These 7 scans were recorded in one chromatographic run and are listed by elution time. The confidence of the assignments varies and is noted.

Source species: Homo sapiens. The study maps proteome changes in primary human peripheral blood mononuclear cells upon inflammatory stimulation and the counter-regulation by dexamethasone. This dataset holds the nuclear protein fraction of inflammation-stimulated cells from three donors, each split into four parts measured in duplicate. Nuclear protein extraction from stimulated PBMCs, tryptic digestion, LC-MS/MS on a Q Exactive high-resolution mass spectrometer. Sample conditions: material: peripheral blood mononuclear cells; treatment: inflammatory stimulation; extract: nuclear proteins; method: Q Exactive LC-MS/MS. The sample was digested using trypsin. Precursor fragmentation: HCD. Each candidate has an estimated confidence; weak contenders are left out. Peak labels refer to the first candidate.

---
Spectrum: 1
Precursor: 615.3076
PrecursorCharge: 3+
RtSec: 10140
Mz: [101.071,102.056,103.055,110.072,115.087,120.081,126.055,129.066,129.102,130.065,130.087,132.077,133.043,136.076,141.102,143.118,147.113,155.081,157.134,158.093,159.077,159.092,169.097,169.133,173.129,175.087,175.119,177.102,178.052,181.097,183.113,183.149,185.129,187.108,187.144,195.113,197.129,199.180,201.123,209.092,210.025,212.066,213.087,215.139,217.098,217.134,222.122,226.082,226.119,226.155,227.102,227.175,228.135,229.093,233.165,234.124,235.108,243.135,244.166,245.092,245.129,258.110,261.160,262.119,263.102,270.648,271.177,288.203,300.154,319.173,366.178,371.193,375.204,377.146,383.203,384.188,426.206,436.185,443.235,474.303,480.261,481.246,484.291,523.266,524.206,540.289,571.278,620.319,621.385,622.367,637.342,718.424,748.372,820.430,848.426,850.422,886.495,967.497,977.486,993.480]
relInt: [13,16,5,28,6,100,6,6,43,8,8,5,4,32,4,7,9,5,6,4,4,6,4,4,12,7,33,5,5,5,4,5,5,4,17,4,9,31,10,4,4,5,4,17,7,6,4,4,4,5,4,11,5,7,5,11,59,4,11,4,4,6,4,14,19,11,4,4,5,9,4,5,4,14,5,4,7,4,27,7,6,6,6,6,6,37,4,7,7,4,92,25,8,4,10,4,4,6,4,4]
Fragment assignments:
y1 175.12
y4 443.24
y4++ 222.12
y5 540.29
y5++ 270.65
y6 637.34
y6++ 319.17
y7++ 383.20
y9 993.48
b2 263.10
b3 377.15
y1-NH3 158.09
y4-NH3 426.21
y5-NH3 523.27
y6-NH3 620.32
y7-NH3 748.37
b2-H2O 245.09
a2 235.11
int(PG) 155.08
int(LT-CO) 187.14
int(PP) 195.11
int(LT-H2O) 197.13
int(LT) 215.14
int(QP) 226.12
int(LN) 228.14
int(NN) 229.09
int(FL-CO) 233.17
int(FN-CO) 234.12
int(FL) 261.16
int(FN) 262.12
int(PPGN) 366.18
int(NFL) 375.20
immonium Q 101.07
immonium F 120.08
Leading candidate: DFNFLTLNNQPPPGNR (0.99)
Calculated monoisotopic mass: 1842.9013 Da; Mass error: -0.2 ppm; Explained intensity: 53%; Observed mass: 1842.901 Da

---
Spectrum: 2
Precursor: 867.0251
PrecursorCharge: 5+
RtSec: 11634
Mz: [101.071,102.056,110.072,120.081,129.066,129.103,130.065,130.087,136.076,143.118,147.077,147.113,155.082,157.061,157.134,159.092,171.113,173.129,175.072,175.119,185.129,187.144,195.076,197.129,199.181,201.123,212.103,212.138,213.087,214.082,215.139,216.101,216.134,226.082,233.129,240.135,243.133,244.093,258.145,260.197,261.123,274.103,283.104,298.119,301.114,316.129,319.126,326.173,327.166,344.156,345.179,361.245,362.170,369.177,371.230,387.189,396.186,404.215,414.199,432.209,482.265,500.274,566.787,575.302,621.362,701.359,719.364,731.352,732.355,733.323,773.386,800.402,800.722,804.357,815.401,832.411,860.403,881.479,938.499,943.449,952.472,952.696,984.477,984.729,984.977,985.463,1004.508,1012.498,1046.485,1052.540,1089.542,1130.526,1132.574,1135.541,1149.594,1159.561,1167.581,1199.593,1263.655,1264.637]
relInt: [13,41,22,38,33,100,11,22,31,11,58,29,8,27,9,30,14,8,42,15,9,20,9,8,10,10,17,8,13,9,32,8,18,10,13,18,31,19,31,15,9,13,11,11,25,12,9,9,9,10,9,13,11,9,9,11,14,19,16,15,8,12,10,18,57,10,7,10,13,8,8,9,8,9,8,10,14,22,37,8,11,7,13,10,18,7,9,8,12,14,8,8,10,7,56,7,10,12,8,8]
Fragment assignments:
y1 147.11
y2 260.20
y3 361.25
y5 621.36
y7 881.48
y8 938.50
y9 1052.54
y10 1149.59
y10++ 575.30
y20++ 1199.59
b2 175.07
b4 319.13
b5 432.21
y1-H2O 129.10
y1-NH3 130.09
y10-NH3 1132.57
y10-NH3++ 566.79
y20-CH4SO++ 1167.58
b2-H2O 157.06
b3-H2O 244.09
b4-H2O 301.11
b5-H2O 414.20
a2 147.08
a5 404.22
int(GL-CO) 143.12
int(GP) 155.08
int(AL-CO) 157.13
int(GL) 171.11
int(AL) 185.13
int(TL-CO) 187.14
int(TL-H2O) 197.13
int(NP) 212.10
int(TL) 215.14
int(SK) 216.13
int(PY-CO) 233.13
int(SGL-H2O) 240.14
int(LE) 243.13
int(SGL) 258.15
int(PY) 261.12
int(SDA) 274.10
int(EW-H2O) 298.12
int(EW) 316.13
int(ESK-H2O) 327.17
int(ESK) 345.18
int(PYT) 362.17
int(SGLL) 371.23
int(SDAL) 387.19
immonium Q 101.07
immonium E 102.06
immonium H 110.07
immonium F 120.08
immonium Y 136.08
immonium W 159.09
Leading candidate: SSSGLLEWESKSDALETLGFLNHYQM[Oxidation]KNPNGPYPYTLK (0.90)
Calculated monoisotopic mass: 4330.0892 Da; Mass error: -0.0 ppm; Explained intensity: 71%; Observed mass: 4330.089 Da

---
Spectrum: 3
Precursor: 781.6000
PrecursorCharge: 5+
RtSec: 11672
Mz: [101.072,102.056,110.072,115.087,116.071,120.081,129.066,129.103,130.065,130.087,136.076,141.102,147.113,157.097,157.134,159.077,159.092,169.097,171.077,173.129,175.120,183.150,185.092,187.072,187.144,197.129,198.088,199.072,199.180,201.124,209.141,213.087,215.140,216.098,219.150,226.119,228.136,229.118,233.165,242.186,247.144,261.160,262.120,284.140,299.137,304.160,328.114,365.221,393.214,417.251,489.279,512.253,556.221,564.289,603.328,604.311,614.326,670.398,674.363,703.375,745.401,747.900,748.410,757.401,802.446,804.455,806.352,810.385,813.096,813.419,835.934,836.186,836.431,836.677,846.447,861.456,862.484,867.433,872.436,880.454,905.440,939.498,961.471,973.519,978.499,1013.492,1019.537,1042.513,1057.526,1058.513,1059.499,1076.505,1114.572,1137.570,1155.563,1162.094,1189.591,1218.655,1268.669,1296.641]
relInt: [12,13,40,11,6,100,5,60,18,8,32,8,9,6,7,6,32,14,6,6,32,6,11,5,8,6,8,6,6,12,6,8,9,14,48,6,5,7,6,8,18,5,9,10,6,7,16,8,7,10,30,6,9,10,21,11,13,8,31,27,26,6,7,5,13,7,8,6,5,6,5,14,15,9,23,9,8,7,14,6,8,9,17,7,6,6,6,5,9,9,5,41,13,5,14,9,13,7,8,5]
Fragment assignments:
y1 175.12
y2 304.16
y4 489.28
y5 604.31
y6 703.38
y7 802.45
y8 939.50
y13++ 747.90
y14++ 804.46
y15++ 861.46
y17++ 973.52
y20++ 1162.09
y21++ 1218.66
b2 247.14
b15++ 872.44
y7-NH3++ 393.21
a2 219.15
int(PDD) 328.11
immonium Q 101.07
immonium E 102.06
immonium H 110.07
immonium F 120.08
immonium Y 136.08
Leading candidate: VFNTTPDDLDLHVIYDVSHNIAKVEQHVVDGKER as its M+1 isotope (0.90)
Calculated monoisotopic mass: 3901.9599 Da; Explained intensity: 37%; Observed mass: 3902.964 Da (M+1 peak)

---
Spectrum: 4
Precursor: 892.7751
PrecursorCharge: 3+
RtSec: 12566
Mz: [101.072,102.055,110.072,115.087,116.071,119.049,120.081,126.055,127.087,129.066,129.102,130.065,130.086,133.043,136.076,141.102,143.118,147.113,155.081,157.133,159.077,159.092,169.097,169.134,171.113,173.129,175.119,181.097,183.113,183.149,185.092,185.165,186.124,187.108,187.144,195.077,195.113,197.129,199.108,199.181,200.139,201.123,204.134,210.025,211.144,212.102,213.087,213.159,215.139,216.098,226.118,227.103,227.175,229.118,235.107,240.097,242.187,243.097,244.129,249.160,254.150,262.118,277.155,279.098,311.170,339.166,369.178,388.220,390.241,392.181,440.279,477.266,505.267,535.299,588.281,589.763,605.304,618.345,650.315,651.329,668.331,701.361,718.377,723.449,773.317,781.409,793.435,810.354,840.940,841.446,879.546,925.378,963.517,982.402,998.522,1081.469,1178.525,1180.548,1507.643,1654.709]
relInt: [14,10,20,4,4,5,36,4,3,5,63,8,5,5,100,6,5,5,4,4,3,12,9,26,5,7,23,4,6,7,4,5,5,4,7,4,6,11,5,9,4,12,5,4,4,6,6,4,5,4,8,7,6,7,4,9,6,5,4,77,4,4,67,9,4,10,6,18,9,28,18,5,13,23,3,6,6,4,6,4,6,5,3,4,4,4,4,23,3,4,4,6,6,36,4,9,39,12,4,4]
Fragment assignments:
y1 175.12
y4 535.30
y5 650.32
y6 810.35
y7 925.38
y8 982.40
y9 1081.47
y10 1178.53
y10++ 589.76
y13 1507.64
y14 1654.71
b2 277.16
b3 390.24
b5 668.33
b6 781.41
a2 249.16
int(PV-CO) 169.13
int(PV) 197.13
int(LI-CO) 199.18
int(DI-CO) 201.12
int(SQ) 216.10
int(QP) 226.12
int(LI) 227.18
int(DI) 229.12
int(IK) 242.19
int(PVG) 254.15
int(FN) 262.12
int(YD) 279.10
int(PVGD) 369.18
int(IYD) 392.18
int(LIYD) 505.27
immonium Q 101.07
immonium F 120.08
immonium C(cam) 133.04
immonium Y 136.08
Leading candidate: YLIYDIIKFNSQPVGDC[Carbamidomethyl]DFNVR (0.99)
Calculated monoisotopic mass: 2675.3054 Da; Mass error: -0.7 ppm; Explained intensity: 60%; Observed mass: 2675.303 Da

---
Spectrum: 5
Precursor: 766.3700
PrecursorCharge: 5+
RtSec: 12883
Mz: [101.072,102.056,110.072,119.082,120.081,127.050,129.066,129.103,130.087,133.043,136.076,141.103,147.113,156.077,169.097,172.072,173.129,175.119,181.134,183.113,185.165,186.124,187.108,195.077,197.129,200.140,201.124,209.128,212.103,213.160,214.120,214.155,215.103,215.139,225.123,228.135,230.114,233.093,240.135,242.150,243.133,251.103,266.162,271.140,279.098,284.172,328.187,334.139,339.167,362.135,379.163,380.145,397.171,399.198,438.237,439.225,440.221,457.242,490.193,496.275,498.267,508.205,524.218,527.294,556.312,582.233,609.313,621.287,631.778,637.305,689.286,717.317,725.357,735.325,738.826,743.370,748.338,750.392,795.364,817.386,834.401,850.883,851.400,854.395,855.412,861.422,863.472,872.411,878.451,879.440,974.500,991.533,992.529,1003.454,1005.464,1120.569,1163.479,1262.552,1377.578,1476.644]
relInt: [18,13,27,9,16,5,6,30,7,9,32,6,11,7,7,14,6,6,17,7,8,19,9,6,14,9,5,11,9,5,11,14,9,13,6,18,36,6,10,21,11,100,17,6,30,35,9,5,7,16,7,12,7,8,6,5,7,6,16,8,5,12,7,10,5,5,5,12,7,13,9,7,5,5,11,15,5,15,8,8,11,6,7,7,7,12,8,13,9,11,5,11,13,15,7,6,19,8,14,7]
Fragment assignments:
y1 147.11
y2 284.17
y3 399.20
y4 527.29
y6 743.37
y7 872.41
y8 1003.45
y9 1163.48
y10 1262.55
y10++ 631.78
y11 1377.58
y11++ 689.29
y12 1476.64
y12++ 738.83
y13++ 795.36
b2 279.10
b3 380.15
b4 508.21
b5 621.29
b6 735.33
b7 834.40
b9 1005.46
y1-H2O 129.10
y1-NH3 130.09
y2-H2O 266.16
y6-H2O 725.36
y7-H2O 854.40
y14-NH3++ 850.88
b3-H2O 362.14
b4-H2O 490.19
b6-H2O 717.32
a2 251.10
int(GN) 172.07
int(LS-CO) 173.13
int(LS-H2O) 183.11
int(IV-CO) 185.17
int(NV-CO) 186.12
int(VD-CO) 187.11
int(IN-CO) 200.14
int(LS) 201.12
int(TQ-H2O) 212.10
int(IV) 213.16
int(NV) 214.12
int(QI-CO) 214.16
int(VD) 215.10
int(LE-CO) 215.14
int(LE-H2O) 225.12
int(IN) 228.14
int(TQ) 230.11
int(QI) 242.15
int(LE) 243.13
int(NVG) 271.14
int(IVD) 328.19
int(TQIN) 457.24
immonium Q 101.07
immonium E 102.06
immonium H 110.07
immonium C(cam) 133.04
immonium Y 136.08
Leading candidate: DYTQINVGNLELSANHN[Deamidated]ILQIVDVC[Carbamidomethyl]MESEKDHK (0.40) or DYTQINVGNLELSAN[Deamidated]HNILQIVDVC[Carbamidomethyl]MESEKDHK (0.35) or DYTQINVGNLELSANHNILQ[Deamidated]IVDVC[Carbamidomethyl]MESEKDHK (0.20)
Observed mass: 3826.814 Da

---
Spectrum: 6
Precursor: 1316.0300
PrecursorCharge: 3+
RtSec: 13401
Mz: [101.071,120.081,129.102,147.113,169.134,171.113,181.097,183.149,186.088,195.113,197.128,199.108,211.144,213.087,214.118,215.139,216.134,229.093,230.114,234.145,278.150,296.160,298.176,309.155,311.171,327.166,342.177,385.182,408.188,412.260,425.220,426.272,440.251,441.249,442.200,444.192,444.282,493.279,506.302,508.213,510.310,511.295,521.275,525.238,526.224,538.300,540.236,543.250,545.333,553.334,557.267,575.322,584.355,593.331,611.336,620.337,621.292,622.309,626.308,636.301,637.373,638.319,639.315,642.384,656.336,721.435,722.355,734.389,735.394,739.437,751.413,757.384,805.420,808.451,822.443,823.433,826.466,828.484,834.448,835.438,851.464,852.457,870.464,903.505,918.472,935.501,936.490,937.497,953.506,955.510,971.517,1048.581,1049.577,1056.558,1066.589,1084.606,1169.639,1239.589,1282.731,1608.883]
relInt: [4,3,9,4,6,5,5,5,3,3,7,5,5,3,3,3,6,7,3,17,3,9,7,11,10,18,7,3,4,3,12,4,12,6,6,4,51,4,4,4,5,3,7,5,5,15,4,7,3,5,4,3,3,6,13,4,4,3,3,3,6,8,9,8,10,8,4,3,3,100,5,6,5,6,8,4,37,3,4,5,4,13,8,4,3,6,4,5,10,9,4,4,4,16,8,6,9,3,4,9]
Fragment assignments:
y1 147.11
y2 234.15
y4 444.28
y5 545.33
y6 642.38
y7 739.44
y8 826.47
y9 955.51
y10 1056.56
y11 1169.64
y12 1282.73
y15 1608.88
b2 215.14
b7 557.27
b8 656.34
b9 757.38
b10 870.46
b11 971.52
b12 1084.61
y1-H2O 129.10
y2-H2O 216.13
y4-H2O 426.27
y8-H2O 808.45
y9-H2O 937.50
b2-H2O 197.13
b4-H2O 311.17
b7-NH3 540.24
b8-H2O 638.32
b8-NH3 639.32
b10-H2O 852.46
b11-H2O 953.51
b12-H2O 1066.59
int(PT-CO) 171.11
int(PT-H2O) 181.10
int(LP-CO) 183.15
int(NA) 186.09
int(PP) 195.11
int(PT) 199.11
int(LP) 211.14
int(NV) 214.12
int(GGN) 229.09
int(TQ) 230.11
int(PPT-H2O) 278.15
int(PPT) 296.16
int(PLS) 298.18
int(PTQ-H2O) 309.16
int(PTQ) 327.17
int(PTQL) 440.25
int(PTQLL) 553.33
int(PPTPLS) 593.33
immonium Q 101.07
Leading candidate: LTGGGGNVTLTLPVNN[Deamidated]LVNASDTGAPTQLLTESPPTPLSK (0.25) or LTGGGGNVTLTLPVN[Deamidated]NLVNASDTGAPTQLLTESPPTPLSK (0.25) or LTGGGGNVTLTLPVNNLVN[Deamidated]ASDTGAPTQLLTESPPTPLSK (0.20) or LTGGGGNVTLTLPVNNLVNASDTGAPTQLLTESPPTPLSK as its M+1 isotope (0.20)
Observed mass: 3945.068 Da

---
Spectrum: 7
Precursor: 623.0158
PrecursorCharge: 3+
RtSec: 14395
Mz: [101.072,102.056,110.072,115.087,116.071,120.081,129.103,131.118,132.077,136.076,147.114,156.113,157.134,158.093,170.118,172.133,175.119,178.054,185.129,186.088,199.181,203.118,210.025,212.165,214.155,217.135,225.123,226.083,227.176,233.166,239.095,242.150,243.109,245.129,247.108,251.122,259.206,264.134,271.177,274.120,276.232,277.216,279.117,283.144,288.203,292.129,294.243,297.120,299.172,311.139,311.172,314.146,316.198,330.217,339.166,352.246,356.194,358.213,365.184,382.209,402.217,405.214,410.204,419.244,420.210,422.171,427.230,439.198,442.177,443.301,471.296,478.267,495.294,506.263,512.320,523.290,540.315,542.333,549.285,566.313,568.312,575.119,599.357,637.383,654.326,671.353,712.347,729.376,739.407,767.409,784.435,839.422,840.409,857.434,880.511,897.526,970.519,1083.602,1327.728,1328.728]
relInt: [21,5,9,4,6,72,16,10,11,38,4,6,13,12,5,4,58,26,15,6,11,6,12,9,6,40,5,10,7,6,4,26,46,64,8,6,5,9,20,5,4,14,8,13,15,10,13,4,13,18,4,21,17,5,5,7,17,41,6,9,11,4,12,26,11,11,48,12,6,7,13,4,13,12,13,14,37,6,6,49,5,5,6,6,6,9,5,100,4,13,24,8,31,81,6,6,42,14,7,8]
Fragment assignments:
y1 175.12
y2 288.20
y3 419.24
y4 566.31
y5 729.38
y6 857.43
y7 970.52
y8 1083.60
y10 1327.73
b2 185.13
b3 299.17
b4 427.23
b5 540.32
b7 784.44
b8 897.53
y1-NH3 158.09
y3-NH3 402.22
y4-NH3 549.29
y5-NH3 712.35
y6-NH3 840.41
b4-NH3 410.20
b5-NH3 523.29
b7-NH3 767.41
a2 157.13
a3 271.18
a5 512.32
int(AN) 186.09
int(II-CO) 199.18
int(QI-CO) 214.16
int(PF-CO) 217.14
int(II) 227.18
int(QI) 242.15
int(NQ) 243.11
int(PF) 245.13
int(FM-CO) 251.12
int(QY-CO) 264.13
int(FM) 279.12
int(YF-CO) 283.14
int(QY) 292.13
int(YF) 311.14
int(ANQ) 314.15
int(NQI) 356.19
int(IPF) 358.21
int(IQY) 405.21
int(QYF) 439.20
int(YFM) 442.18
int(IPFI) 471.30
int(PFIIQ) 599.36
immonium Q 101.07
immonium F 120.08
immonium Y 136.08
y10 M+1 1328.73
Leading candidate: LANQIPFIIQYFMLR (0.99)
Calculated monoisotopic mass: 1866.0226 Da; Mass error: +1.6 ppm; Explained intensity: 76%; Observed mass: 1866.026 Da